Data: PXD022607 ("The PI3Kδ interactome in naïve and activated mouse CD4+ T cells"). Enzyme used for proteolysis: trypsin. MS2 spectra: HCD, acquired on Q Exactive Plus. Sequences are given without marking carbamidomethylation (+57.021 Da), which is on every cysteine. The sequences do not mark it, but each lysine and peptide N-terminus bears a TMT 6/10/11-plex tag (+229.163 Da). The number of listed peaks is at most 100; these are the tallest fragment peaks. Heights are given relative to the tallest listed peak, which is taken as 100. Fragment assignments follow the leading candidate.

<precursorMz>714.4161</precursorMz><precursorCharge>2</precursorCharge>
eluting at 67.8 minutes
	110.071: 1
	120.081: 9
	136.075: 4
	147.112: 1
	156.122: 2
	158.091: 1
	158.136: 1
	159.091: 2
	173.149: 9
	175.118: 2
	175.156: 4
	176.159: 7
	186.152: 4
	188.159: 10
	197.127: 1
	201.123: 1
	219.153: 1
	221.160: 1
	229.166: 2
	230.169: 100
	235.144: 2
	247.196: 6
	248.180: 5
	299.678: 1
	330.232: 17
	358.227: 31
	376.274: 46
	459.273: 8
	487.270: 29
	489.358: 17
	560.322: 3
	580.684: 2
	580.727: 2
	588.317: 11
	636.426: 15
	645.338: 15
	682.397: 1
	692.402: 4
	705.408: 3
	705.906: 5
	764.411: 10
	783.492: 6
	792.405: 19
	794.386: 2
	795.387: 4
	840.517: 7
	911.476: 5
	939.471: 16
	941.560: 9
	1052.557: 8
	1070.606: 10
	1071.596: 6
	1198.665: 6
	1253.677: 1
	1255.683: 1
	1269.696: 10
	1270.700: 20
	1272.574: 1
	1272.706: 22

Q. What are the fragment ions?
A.
ion	m/z
y1	376.27
y2	489.36
y3	636.43
y4	783.49
y5	840.52
y6	941.56
y7	1070.61
b1	358.23
b2	487.27
b3	588.32
b4	645.34
b5	792.41
b6	939.47
b7	1052.56
a1	330.23
a2	459.27
a3	560.32
a5	764.41
a6	911.48
prec-H2O^2	705.41
prec-NH3^2	705.91
Imm-F	120.08
tag ion	230.17

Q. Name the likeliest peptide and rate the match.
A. QETGFFLK
Match confidence: near certain, 99%
Close rivals: n/a

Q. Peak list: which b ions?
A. b1, b2, b3, b4, b5, b6 and b7.

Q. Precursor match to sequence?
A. Error in ppm: -3.5 (calculated m/z 714.4186).

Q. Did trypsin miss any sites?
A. Zero.

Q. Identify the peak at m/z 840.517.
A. The signal at m/z 840.517 is annotated y5: the last 5 residues (GFFLK), charge 1+.